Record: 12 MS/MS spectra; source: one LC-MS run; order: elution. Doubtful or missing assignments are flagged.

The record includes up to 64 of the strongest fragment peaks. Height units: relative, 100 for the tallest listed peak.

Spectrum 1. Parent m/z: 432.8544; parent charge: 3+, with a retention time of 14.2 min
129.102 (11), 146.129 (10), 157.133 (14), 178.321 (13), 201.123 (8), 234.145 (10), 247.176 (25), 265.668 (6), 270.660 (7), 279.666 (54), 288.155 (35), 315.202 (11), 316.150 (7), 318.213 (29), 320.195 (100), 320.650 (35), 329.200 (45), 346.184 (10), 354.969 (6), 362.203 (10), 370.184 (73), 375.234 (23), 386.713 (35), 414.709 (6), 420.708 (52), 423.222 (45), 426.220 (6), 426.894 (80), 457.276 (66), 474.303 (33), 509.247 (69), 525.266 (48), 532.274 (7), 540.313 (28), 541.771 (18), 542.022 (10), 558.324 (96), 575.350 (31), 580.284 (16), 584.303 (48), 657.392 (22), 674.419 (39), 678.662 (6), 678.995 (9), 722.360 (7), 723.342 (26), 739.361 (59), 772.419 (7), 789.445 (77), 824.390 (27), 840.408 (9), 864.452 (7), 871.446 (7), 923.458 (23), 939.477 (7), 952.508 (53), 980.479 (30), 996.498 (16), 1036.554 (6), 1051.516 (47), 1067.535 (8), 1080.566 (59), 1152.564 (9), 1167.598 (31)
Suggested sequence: unknown
A peptide near this m/z would explain some peaks: KTAGVTVDYQSK/3 at m/z 432.90, with y2+ 234.145, y3+ 362.203, b5+ 457.276, y4+ 525.266, b6+ 558.324, b7+ 657.392, y6+ 739.361, b8+ 772.419, y7+ 840.408, y8+ 939.477, y9+ 996.498, y10+ 1067.535

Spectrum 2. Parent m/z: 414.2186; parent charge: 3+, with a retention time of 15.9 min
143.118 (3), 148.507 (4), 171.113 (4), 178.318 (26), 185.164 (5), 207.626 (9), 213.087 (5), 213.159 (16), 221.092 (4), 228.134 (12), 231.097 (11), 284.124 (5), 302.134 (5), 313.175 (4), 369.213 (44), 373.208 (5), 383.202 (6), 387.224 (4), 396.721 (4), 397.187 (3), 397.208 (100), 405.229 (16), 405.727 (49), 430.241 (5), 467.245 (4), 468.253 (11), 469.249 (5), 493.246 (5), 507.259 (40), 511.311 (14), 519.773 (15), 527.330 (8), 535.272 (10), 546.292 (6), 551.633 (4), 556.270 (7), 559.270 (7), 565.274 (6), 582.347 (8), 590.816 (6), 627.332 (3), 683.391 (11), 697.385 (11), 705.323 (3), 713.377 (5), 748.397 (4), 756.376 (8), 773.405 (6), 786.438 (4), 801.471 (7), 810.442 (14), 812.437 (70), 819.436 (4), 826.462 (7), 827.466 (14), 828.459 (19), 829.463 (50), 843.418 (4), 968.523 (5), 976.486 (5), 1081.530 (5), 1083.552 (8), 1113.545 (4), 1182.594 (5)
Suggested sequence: INPGNIGREDR
Confidence: 80%
What each peak is: {"507.259": "y9++", "228.134": "b2+", "1083.552": "c10+", "559.270": "z4+", "556.270": "z10++", "968.523": "c9+", "843.418": "z7+", "467.245": "b9-H2O++"}

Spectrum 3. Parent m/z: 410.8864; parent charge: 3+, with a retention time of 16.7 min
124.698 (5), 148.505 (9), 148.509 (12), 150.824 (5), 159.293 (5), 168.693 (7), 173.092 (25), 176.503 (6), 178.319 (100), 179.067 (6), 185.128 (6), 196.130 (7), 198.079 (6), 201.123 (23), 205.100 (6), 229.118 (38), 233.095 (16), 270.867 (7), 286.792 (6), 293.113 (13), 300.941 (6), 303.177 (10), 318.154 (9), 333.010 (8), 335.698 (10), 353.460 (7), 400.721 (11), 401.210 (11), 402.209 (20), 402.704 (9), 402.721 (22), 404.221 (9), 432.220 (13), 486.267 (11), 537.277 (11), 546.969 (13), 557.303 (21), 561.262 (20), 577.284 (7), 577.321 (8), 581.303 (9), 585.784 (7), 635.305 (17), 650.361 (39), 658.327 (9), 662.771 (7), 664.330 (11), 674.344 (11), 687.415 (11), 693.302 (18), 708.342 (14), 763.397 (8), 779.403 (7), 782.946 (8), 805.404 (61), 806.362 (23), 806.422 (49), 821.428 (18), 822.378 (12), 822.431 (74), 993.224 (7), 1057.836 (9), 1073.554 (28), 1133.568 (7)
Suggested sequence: RESIALEEQR
Confidence: 60%
What each peak is: {"1073.554": "c9+", "557.303": "b5+", "561.262": "y4+", "432.220": "y3+", "687.415": "c6+", "537.277": "c9++", "674.344": "y5+", "486.267": "b4+", "303.177": "y2+", "335.698": "b6++", "658.327": "z5+"}

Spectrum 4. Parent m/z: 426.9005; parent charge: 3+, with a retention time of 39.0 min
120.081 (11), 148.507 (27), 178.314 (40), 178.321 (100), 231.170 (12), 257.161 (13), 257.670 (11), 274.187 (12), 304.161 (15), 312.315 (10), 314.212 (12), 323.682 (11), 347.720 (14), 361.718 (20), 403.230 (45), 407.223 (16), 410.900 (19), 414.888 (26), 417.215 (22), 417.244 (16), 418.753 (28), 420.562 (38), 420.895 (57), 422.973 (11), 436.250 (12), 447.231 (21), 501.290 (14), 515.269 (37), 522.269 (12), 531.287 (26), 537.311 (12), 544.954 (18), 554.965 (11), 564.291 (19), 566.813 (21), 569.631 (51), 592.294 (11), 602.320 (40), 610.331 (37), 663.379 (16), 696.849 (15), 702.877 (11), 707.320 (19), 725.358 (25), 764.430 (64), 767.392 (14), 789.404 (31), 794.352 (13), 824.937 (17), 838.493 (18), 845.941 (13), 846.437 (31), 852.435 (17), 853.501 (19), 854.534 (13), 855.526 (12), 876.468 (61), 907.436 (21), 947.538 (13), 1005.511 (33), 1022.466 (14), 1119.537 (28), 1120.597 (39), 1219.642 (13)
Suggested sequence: no confident match

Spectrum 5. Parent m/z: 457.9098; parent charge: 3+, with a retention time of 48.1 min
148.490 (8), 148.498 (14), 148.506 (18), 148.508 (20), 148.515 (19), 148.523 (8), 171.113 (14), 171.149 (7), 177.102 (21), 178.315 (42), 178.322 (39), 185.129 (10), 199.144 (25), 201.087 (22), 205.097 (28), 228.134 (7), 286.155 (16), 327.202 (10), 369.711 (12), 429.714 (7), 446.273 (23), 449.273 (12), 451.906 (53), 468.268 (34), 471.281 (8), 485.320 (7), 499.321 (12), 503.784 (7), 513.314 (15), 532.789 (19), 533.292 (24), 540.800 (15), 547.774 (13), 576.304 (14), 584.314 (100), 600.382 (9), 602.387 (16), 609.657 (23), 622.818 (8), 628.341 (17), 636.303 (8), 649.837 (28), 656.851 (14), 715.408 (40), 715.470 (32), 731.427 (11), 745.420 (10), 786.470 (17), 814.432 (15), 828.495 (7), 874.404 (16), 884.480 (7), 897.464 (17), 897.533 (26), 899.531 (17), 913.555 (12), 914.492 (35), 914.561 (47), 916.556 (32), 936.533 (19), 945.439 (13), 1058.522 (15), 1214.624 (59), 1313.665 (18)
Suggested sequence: GFSEDAIHALRR
Confidence: 99%
Molecular formula: C59H94N20O18
Calculated monoisotopic mass: 1370.7055 Da
Backbone bonds with an ion: 8 of 11
What each peak is: {"584.314": "y10++", "1214.624": "c11+", "451.906": "p-H2O+++", "468.268": "z8++", "205.097": "b2+", "649.837": "z11++", "533.292": "z9++ 13C", "177.102": "a2+", "936.533": "z8+H+", "532.789": "z9++", "874.404": "c8+", "1058.522": "c10+", "540.800": "y9++", "576.304": "z10++", "945.439": "c9+", "499.321": "z4+"}

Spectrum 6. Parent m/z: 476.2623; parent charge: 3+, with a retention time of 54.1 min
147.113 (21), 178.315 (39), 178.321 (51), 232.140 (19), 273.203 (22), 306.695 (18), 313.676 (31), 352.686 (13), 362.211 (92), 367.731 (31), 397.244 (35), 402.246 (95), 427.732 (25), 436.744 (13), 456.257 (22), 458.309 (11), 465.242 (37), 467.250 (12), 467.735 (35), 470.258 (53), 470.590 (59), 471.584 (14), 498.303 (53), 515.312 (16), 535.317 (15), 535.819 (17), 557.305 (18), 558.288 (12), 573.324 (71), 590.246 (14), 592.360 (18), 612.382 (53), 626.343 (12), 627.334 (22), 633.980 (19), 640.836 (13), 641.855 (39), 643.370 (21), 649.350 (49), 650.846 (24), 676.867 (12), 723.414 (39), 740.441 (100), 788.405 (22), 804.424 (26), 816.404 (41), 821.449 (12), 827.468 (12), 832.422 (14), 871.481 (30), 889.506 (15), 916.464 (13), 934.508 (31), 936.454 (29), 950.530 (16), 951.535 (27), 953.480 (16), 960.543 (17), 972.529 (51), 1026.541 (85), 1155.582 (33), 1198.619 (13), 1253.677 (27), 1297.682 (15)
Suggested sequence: RVELPQMTEPVK
Confidence: 98%
Molecular formula: C62H107N17O19S
Calculated monoisotopic mass: 1425.7650 Da
Backbone bonds with an ion: 9 of 11
What each peak is: {"740.441": "c6+", "402.246": "c3+", "362.211": "b6++", "1026.541": "z9+", "573.324": "y5+", "470.590": "p-NH3+++", "612.382": "c5+", "498.303": "b4+", "470.258": "p-H2O+++", "972.529": "c8+", "649.350": "c11++", "816.404": "z7+", "723.414": "b6+", "465.242": "y8++", "1155.582": "z10+", "871.481": "c7+", "427.732": "b7++", "273.203": "c2+", "456.257": "z4+", "147.113": "y1+", "557.305": "z5+", "306.695": "c5++", "1297.682": "c11+", "832.422": "y7+", "352.686": "y6++", "1198.619": "c10+", "640.836": "b11++"}

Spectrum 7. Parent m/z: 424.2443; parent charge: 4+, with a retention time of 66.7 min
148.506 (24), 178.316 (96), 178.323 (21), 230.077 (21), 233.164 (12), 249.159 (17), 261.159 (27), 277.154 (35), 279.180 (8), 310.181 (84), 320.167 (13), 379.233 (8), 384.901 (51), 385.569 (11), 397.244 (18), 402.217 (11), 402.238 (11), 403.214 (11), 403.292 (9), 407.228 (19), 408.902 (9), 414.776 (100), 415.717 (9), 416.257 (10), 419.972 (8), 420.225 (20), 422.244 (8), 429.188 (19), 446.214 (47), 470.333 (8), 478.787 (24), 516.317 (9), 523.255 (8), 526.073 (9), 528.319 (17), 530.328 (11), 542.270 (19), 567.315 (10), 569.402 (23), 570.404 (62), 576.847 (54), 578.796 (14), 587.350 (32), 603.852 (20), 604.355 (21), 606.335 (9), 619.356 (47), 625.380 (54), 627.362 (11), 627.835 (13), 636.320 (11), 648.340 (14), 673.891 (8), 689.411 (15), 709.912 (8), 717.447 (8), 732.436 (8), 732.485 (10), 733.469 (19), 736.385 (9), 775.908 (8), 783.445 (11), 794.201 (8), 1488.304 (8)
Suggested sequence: HYQLPVIQRPPAFK
Confidence: 95%
Molecular formula: C81H124N22O18
Calculated monoisotopic mass: 1692.9464 Da
Backbone bonds with an ion: 7 of 13
What each peak is: {"625.380": "z11++", "576.847": "y10++", "384.901": "y10+++", "446.214": "c3+", "277.154": "y2-NH3+", "478.787": "y8++", "429.188": "b3+", "542.270": "b4+", "528.319": "y9++", "689.411": "z12++", "320.167": "b5++", "673.891": "c11++", "422.244": "y7++"}

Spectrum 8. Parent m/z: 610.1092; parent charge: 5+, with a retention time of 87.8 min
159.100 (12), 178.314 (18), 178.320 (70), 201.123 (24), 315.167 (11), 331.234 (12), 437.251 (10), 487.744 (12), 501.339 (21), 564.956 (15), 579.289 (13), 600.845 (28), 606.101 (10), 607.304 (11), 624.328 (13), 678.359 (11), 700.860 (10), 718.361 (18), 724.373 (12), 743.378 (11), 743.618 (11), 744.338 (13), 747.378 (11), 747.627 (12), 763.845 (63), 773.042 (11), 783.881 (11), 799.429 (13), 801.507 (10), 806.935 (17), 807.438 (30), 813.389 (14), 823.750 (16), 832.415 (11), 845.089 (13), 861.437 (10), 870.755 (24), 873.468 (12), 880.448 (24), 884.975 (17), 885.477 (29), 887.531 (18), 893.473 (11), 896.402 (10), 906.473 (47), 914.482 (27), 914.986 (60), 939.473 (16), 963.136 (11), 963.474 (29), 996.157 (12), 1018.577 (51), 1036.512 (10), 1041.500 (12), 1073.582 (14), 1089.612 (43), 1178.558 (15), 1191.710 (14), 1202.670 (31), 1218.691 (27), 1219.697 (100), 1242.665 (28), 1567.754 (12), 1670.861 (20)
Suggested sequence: ASGAQFAYDLHLTSSRPLVLQGDHGYSR
Confidence: 45%
What each peak is: {"880.448": "c25+++", "823.750": "z22+++", "1178.558": "c11+", "813.389": "c8+", "579.289": "c6+", "1041.500": "c10+", "159.100": "z1+", "783.881": "c15++", "607.304": "c17+++", "861.437": "c24+++"}
Apparently also in the isolation window: SIDSTTLGLLAK/2 at m/z 609.85, with b2+ 201.123, y3+ 331.234, y5+ 501.339, b7+ 718.361, y10+ 1018.577

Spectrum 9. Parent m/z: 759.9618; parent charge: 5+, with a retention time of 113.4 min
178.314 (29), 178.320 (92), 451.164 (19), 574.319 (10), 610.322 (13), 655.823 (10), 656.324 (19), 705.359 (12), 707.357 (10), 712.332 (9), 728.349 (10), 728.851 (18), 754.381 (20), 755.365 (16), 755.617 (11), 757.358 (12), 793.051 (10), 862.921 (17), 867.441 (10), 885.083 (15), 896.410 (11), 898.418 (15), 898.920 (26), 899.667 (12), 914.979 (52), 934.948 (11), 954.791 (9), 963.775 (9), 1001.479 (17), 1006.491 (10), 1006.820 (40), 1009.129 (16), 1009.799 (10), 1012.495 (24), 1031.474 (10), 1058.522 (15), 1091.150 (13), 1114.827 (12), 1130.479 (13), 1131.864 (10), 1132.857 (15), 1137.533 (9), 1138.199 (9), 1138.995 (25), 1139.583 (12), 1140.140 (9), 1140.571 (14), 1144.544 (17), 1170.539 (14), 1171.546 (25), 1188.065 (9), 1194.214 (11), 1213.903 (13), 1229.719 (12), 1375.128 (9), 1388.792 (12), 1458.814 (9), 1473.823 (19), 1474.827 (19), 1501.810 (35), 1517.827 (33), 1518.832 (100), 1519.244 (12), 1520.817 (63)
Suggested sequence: unassigned

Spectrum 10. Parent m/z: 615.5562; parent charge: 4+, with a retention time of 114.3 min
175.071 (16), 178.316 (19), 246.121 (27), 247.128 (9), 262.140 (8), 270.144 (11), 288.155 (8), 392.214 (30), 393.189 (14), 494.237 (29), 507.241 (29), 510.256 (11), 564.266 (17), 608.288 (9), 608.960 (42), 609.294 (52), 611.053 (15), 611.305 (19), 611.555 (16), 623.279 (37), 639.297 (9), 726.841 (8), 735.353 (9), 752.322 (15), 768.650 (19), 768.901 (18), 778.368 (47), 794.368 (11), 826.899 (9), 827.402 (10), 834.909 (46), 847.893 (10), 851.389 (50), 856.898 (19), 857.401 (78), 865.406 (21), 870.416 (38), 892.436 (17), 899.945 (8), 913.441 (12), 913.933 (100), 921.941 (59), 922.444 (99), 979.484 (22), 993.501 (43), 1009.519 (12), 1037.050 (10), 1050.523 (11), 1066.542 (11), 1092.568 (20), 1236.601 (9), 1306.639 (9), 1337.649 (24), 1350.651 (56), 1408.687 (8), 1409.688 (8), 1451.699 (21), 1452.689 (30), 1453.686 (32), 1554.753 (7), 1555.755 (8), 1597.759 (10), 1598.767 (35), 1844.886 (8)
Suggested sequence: unassigned
A peptide near this m/z would explain some peaks: SSISDTWGKLEETFDK/3 at m/z 614.96, with b2+ 175.071, y2+ 262.140, b3+ 288.155, y4+ 510.256, y5+ 639.297, y8+ 1009.519, y9+ 1066.542

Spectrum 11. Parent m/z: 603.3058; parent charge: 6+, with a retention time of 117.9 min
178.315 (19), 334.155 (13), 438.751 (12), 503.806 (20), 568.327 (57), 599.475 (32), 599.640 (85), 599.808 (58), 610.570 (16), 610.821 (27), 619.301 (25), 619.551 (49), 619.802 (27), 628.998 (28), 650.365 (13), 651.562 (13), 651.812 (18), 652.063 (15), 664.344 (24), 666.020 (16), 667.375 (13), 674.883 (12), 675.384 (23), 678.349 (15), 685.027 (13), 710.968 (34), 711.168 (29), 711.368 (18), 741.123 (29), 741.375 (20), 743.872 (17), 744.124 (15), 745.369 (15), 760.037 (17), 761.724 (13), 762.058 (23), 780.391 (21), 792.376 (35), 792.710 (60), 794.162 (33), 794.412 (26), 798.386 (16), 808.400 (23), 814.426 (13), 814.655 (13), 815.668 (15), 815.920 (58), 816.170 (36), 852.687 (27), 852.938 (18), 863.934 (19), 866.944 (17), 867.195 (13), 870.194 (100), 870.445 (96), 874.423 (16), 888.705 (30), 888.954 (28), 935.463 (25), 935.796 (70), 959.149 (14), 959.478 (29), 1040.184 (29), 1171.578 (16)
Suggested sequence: not identified

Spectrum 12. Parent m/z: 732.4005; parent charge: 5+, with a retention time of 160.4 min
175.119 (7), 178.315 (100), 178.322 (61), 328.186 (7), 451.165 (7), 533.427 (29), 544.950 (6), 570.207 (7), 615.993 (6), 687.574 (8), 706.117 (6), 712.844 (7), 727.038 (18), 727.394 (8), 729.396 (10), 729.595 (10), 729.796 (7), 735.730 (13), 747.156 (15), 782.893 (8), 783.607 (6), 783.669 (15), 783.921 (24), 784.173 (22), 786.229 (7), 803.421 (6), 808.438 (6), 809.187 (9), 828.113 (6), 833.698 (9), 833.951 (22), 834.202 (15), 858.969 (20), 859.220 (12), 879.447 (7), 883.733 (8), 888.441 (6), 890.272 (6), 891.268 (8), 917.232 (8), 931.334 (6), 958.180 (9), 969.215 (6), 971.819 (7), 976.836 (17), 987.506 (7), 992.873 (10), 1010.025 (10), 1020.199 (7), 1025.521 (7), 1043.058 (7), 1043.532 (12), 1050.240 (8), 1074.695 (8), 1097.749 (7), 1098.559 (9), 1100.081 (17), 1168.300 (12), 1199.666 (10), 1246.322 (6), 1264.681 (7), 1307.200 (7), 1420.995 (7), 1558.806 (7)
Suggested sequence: not identified

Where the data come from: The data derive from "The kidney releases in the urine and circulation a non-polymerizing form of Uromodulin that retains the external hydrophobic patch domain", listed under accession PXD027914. Sample details: organism: Homo sapiens; method: Orbitrap Fusion Lumos, trypsin digest, EThcD. The digestion used trypsin. Fragmentation mode: EThcD.